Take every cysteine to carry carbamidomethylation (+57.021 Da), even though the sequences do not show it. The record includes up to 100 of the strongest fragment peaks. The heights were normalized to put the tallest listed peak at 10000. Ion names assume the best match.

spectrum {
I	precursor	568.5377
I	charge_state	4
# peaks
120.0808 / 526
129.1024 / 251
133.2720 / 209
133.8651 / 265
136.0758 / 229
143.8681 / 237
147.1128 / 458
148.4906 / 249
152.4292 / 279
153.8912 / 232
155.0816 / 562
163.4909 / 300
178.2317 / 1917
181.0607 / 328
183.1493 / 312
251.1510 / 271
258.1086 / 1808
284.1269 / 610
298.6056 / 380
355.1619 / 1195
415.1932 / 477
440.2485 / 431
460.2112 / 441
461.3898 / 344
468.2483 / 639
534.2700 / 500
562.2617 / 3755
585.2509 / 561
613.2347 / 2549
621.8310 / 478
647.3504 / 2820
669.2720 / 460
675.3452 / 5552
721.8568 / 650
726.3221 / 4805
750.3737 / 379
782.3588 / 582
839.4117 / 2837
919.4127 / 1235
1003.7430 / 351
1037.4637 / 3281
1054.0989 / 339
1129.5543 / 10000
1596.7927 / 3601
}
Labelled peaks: y1 +K (147.1128), y5 (669.2720), y6 +I (782.3588), y7 +H (919.4127), y7(2+) (460.2112), y9 +PI (1129.5543), y12(2+) +EAI (721.8568), y13(2+) +G (750.3737), y14 +P (1596.7927), b3 +ERE (415.1932), b4 +F (562.2617), b5 +L (675.3452), y1-H2O (129.1024), a4 (534.2700), a5 (647.3504), int. PG (155.0816), int. IH (251.1510), int. GEA (258.1086), int. PGEA (355.1619), int. PGEAI (468.2483), imm F (120.0808), imm Y (136.0758)
Rank 1: EREFLPGEAIPIHIDEYDK
Confidence: confident
Modified residues: none
Formula: C103H155N25O33
Calculated monoisotopic mass: 2270.1219 Da
Precursor error: -0.1 ppm
Share of listed intensity explained: 63%
Bond coverage: 10 of 18
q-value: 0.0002
Organism: Trichoplusia ni
Neutral mass: 2270.122 Da
Order taken from the database: E1-E3, E8-I10, P11-I12, D15-D18

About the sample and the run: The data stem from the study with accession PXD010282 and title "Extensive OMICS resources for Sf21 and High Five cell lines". The study's record names Spodoptera frugiperda and Trichoplusia ni. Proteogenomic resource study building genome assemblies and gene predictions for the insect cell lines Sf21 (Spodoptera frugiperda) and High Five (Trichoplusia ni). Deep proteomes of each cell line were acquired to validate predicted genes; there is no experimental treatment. Experimental condition: strain: High Five; material: cells; extract: tryptic peptides, high pH reversed-phase prefractionated; method: MaxQuant Andromeda peak list, HCD FTMS. Cleavage enzyme: trypsin. Fragment peaks have been charge-reduced to 1+ wherever their charge could be determined.